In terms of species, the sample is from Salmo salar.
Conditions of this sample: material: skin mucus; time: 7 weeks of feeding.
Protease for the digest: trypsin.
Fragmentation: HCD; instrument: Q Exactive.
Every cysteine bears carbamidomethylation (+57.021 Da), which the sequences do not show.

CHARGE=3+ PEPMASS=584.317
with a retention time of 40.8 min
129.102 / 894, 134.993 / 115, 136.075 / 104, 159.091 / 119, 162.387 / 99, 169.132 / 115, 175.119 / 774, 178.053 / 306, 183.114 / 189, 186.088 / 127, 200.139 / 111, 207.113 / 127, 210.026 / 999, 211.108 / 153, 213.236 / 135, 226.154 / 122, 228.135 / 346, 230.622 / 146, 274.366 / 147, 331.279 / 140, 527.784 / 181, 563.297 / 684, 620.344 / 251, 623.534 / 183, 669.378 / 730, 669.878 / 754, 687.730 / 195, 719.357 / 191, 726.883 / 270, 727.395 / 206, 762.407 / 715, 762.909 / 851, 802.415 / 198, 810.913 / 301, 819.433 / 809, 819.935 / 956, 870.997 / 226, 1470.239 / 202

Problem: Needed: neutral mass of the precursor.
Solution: Evaluating 3 × (m/z − 1.00728) gives 1749.929 Da.

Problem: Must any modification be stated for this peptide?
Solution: No, none to report.

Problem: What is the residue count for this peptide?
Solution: Residues: 15.

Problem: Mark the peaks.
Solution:
y1 175.119
a2 200.139
b2-NH3 211.108
b2 228.135
y8 2+ 527.784
y9 2+ 563.297
y11 2+ 669.378
y11 2+ M+1 669.878
y5 719.357
y12 2+ 726.883
y13 2+ 762.407
y13 2+ M+1 762.909
y14-NH3 2+ 810.913
y14 2+ 819.433
y14 2+ M+1 819.935

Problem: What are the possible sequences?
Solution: INADVLAHVVQEMRR (99%)

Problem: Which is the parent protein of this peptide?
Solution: Uncharacterized protein (LOC106611397, A0A1S3SRS5), residues 21 to 35.

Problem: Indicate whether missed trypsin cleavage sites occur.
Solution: 1 skipped, after R14.